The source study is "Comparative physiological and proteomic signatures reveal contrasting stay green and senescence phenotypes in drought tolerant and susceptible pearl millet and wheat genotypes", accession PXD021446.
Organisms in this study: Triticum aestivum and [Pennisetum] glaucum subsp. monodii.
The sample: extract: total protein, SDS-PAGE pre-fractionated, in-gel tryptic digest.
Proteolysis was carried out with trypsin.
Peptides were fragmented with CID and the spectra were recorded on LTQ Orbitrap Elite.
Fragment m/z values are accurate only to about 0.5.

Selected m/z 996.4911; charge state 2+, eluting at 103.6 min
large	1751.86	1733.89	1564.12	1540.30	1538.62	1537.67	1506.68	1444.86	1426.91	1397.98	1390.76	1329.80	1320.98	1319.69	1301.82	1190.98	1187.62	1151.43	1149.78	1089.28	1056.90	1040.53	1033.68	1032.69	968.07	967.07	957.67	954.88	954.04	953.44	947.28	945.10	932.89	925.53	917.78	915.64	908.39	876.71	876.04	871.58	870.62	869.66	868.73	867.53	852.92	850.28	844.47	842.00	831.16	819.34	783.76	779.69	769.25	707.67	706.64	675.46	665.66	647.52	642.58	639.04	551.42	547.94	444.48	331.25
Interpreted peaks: {"331.25": "y3", "444.48": "y4", "706.64": "y6", "1032.69": "y8", "876.04": "y14(2+)", "1733.89": "y14-NH3"}
Candidates:
1) [Carbamyl]-TPDVFDNKYYFDLIAK	very low
2) TPDVFDNK[Carbamyl]YYFDLIAK	very low
Measured neutral mass: 1990.968 Da